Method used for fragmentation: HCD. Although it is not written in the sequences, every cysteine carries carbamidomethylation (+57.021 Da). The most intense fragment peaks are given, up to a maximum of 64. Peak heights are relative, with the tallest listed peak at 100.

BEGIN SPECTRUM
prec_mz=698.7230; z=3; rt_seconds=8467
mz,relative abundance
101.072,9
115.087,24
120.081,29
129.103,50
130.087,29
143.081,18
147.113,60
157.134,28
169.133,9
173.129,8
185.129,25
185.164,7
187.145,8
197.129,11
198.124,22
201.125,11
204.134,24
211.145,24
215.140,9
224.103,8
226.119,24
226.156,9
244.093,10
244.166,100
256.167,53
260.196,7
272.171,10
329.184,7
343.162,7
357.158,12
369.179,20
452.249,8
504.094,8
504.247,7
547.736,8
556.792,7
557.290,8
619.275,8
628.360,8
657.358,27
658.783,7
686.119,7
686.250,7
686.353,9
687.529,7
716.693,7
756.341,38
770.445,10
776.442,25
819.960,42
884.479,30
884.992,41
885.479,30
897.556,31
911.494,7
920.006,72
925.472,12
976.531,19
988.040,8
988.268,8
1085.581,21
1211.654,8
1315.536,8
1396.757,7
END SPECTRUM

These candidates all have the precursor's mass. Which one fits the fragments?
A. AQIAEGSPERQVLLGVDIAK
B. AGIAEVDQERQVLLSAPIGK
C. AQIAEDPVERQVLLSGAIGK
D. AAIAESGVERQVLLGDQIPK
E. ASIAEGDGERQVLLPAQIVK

Final answer: D, AAIAESGVERQVLLGDQIPK. Matching the b and y ions to the spectrum gives 1 for A, 2 for B, 2 for C, 14 for D and 2 for E.

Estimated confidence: 99%
Peak identities:
244.17 → y2
920.01 → y17++
147.11 → y1
256.17 → b3
129.10 → y1-H2O
819.96 → y15++
884.48 → y16++
130.09 → y1-NH3
157.13 → AI-CO internal
657.36 → y6
185.13 → AI internal
776.44 → y14++
211.15 → IP internal
115.09 → a2
976.53 → y18++
143.08 → b2
770.45 → y7
244.09 → DQ internal
101.07 → immonium Q
226.16 → y2-H2O
557.29 → b11++ isotope
1211.65 → b12
556.79 → b11++
911.49 → y17-NH3++
329.18 → y6++